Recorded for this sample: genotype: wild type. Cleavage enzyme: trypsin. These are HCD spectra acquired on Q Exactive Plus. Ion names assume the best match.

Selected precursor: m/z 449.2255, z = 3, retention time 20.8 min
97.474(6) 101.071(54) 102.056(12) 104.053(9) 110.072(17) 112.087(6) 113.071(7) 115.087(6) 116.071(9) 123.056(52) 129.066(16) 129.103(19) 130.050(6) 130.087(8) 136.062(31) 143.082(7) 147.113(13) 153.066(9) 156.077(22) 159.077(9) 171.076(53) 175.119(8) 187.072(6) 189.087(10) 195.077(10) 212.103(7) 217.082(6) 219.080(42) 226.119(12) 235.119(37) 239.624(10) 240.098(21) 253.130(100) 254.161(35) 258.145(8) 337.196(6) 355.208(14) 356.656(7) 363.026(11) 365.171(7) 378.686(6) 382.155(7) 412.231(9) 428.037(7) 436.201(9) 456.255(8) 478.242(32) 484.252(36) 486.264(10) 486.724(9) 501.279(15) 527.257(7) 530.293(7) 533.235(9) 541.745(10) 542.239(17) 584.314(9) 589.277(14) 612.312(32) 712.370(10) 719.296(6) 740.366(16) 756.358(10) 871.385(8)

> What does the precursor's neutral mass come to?
Neutral mass = 3 × (m/z − 1.00728) = 1344.655 Da.

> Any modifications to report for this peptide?
No modifications to list.

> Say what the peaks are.
- y1, 156.077
- y2, 253.130
- y4, 478.242
- y4²⁺, 239.624
- b2, 254.161
- b3, 355.208
- b4, 484.252
- b5, 612.312
- b6, 740.366
- y2-H2O, 235.119
- y5-NH3, 589.277
- b3-H2O, 337.196
- a4, 456.255
- a5, 584.314
- a6, 712.370
- immonium Q, 101.071
- immonium E, 102.056
- immonium H, 110.072
- immonium R-NH3, 112.087

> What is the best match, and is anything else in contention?
* RPTEQQQPQPH (0.99)

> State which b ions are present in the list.
b2, b3, b4, b5 and b6.

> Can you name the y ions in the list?
y1, y2 and y4.

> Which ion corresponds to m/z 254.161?
The peak at m/z 254.161 comes from b2, that is, the first 2 residues (RP), charge 1+.